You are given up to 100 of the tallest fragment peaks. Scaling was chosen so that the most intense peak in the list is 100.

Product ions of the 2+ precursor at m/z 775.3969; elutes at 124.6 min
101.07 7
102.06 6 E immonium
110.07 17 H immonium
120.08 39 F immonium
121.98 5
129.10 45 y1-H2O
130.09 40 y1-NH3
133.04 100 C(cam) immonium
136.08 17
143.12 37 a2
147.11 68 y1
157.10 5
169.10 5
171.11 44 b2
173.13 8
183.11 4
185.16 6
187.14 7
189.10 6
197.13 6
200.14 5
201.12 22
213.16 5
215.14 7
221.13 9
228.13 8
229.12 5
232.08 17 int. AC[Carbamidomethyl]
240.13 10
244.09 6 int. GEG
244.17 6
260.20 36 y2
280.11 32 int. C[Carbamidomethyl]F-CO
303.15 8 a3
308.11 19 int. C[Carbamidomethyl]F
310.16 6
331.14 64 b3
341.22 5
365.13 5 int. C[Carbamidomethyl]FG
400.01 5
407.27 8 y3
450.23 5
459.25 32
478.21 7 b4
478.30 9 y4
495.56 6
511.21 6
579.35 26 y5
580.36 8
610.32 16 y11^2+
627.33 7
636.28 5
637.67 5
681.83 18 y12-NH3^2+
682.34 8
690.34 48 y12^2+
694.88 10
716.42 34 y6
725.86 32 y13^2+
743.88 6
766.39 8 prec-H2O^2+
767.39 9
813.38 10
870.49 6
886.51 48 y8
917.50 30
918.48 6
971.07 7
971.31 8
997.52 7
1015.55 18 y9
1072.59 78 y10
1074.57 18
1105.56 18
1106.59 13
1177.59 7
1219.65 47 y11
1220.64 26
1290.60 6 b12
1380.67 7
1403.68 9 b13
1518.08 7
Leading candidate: VAC[Carbamidomethyl]FGEGIHTAFLK
How sure: 99%
Molecular formula: C71H108N18O19S; Error: +2.2 ppm; Intensity explained: 69%; Backbone bonds with an ion: 12 of 13; Measured neutral mass: 1548.779 Da; Order taken from the database: G7-I8

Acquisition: The sample analysed here came from Homo sapiens. Sample conditions: method: Q Exactive, LC-MS/MS. Fragmentation: HCD.